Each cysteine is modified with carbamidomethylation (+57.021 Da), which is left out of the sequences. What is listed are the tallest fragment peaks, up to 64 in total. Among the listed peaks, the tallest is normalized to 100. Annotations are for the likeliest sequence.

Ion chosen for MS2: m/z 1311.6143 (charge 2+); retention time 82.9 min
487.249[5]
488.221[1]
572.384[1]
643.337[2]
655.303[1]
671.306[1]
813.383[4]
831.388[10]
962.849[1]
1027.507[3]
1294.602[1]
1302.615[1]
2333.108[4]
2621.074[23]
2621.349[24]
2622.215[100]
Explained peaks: y5 at 487.249; y7 +GV at 643.337; y22 at 2333.108; b8 at 831.388; b10 +PV at 1027.507; b8-H2O at 813.383; prec-H2O(2+) at 1302.615; prec at 2622.215
Putative peptide: AAM(ox)PTETIPVLTDNMFCAGVPEGGK
ID confidence: highly likely, 90%
Next best: none
Modifications: oxidation on M3
Neutral mass: 2621.214 Da

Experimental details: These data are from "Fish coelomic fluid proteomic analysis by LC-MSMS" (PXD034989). The sample was digested using trypsin. For these measurements the instrument was timsTOF Pro.